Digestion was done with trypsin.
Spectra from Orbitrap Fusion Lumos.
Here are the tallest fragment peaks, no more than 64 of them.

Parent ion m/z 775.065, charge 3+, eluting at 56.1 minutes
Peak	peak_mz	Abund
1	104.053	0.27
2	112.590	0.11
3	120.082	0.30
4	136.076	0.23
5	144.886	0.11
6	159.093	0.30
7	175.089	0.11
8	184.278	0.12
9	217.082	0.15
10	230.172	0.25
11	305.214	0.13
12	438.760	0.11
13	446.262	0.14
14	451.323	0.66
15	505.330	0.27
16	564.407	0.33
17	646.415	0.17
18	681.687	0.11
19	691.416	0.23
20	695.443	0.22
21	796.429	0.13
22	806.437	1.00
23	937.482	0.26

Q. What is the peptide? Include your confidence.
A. (tmtpro)-SLWDMSESC(cam)VEMLK(tmtpro)
Reliability: 99%
Alternative assignments: none in contention

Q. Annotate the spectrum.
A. y1 451.323, y2 564.407, y3 695.443, b2 505.330, b3 691.416, b4 806.437, b5 937.482, internal SE 217.082, Imm-M 104.053, Imm-W 159.093, cleaved tag 305.214